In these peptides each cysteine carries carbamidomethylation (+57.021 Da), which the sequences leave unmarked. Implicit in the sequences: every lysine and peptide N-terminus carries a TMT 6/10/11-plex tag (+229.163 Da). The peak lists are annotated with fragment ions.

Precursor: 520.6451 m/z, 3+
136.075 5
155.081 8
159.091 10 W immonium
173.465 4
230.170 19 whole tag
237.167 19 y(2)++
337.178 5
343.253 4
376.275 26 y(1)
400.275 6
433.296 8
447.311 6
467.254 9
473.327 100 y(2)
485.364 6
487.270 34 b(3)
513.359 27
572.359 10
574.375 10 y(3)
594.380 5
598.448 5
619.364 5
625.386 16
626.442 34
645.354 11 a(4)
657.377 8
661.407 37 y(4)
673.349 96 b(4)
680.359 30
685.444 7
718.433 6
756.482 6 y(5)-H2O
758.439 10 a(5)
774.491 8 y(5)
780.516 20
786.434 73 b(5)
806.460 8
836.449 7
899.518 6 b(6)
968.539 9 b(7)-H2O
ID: GAEWLISTPK
Confidence in the match: secure, 99%
Alternative assignments: n/a
Mods: only the fixed ones
Chemical formula: C67[13C]8H120N14[15N]2O19
Theoretical neutral mass: 1558.9125 Da
Source protein: Glutamate--tRNA ligase, mitochondrial (CTHT_0026980, G0S6V2)
Neutral mass: 1558.913 Da
Order not fixed by the main ion series: G1-E3

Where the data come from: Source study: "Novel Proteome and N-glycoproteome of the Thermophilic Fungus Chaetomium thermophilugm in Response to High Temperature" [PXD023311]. Sampled organism(s): Thermochaetoides thermophila. Recorded for this sample: strain: CGMCC 3.17990; material: mycelium; medium: CCM medium; time: 3 days growth; temperature: 30, 50 and 55 °C mixed in one TMT set; fraction: 15. Enzymatic digestion was performed using trypsin. MS/MS on Q Exactive Plus, fragmentation by HCD.